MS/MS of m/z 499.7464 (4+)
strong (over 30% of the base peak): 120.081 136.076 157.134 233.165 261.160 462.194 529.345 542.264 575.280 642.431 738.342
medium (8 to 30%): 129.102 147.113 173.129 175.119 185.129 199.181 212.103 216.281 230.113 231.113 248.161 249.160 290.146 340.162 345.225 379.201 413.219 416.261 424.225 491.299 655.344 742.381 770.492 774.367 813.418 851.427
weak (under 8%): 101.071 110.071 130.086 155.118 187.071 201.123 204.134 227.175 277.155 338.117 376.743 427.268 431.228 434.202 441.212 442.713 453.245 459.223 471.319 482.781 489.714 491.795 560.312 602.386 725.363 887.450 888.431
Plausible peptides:
1) KDHADVSNQLYACYAIGK, 0.55
2) something else, 0.45
Observed mass: 1994.956 Da
Fragment assignments:
101.071,Imm-Q
110.071,Imm-H
129.102,y1-18
130.086,y1-17
136.076,Imm-Y
147.113,y1
204.134,y2
434.202,b8^2
489.714,b9-17^2
725.363,y7
888.431,y8

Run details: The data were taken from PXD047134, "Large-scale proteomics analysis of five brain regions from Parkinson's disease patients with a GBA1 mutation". The biological material was derived from Homo sapiens. Tissue lysed in 5% SDS, S-Trap digestion with trypsin, nanoUPLC C18 (T3 HSS) 150 min gradient, Q Exactive HFX, data-dependent acquisition Top20. Sample conditions: material: brain tissue; clinical group: idiopathic Parkinson's disease. Enzyme used for proteolysis: trypsin. Fragmented by HCD.